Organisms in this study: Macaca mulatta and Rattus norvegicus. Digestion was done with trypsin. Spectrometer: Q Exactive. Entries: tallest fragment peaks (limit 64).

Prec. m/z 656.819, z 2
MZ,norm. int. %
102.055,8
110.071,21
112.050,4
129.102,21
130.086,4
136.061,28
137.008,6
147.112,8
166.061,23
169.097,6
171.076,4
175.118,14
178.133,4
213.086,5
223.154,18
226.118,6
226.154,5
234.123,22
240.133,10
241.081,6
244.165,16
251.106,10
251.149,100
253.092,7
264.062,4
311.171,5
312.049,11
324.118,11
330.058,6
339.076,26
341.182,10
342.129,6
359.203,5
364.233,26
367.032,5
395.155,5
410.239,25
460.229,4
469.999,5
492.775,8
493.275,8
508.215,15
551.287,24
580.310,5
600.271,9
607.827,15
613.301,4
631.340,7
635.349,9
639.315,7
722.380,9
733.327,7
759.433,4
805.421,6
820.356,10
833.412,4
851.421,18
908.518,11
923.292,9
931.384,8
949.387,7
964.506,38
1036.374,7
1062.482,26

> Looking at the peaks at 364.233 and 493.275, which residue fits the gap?
A gap of 129.042 fits glutamate (E), residue mass 129.043.

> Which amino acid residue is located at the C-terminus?
The residue is lysine (K).

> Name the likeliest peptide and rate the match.
LHLESPQPS(ph)PK
P(correct): 99%
Next best: none

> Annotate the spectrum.
imm. E (102.055), imm. H (110.071), y1-18 (129.102), y1-17 (130.086), y1 (147.112), a2 (223.154), internal-PQ (226.118), y2-18 (226.154), y2 (244.165), b2 (251.149), b3 (364.233), y4-98 (410.239), b4 (493.275), y4 (508.215), y10-98^2 (551.287), b5 (580.310), y10^2 (600.271), p-98^2 (607.827), y6-98 (635.349), y7-98 (722.380), y6 (733.327), b7 (805.421), y7 (820.356), y8-98 (851.421), y8-18 (931.384), y9-98 (964.506), y9 (1062.482)

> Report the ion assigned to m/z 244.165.
It is y2 at m/z 244.165: the last 2 residues (PK), charge 1+.

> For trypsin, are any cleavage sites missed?
None were missed.

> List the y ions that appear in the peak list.
y1, y2, y4, y6, y7, y9 and y10.